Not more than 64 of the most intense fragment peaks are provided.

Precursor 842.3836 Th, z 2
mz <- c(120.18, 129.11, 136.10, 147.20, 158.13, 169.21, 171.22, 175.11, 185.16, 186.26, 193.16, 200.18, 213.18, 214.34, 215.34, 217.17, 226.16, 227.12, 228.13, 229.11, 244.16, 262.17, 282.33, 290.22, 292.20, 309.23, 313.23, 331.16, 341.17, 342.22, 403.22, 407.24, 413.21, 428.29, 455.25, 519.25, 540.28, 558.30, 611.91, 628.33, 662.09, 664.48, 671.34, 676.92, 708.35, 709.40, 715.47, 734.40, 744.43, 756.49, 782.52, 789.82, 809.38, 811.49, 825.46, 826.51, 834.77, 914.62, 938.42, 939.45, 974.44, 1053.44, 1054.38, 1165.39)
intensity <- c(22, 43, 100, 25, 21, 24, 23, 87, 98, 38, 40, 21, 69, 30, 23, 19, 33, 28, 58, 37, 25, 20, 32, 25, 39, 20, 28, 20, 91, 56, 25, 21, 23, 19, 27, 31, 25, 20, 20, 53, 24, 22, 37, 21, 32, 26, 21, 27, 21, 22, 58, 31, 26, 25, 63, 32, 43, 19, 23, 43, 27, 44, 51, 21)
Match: IVAGYQDNDSW(diox)LDR
Confidence: tentative, 40%
Annotated peaks: 136.10 immonium Y | 158.13 y1-NH3 | 175.11 y1 | 185.16 a2 | 213.18 b2 | 290.22 y2 | 313.23 a4 | 341.17 b4 | 403.22 y3 | 708.35 y5

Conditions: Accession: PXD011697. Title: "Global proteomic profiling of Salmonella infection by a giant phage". The sample: organism: Salmonella enterica serovar Typhimurium; material: cells; medium: M9CA medium with glucose. Protein digestion was performed with trypsin. Acquired on Orbitrap Fusion Lumos. Low-resolution MS/MS; allow 0.5 m/z on fragment masses.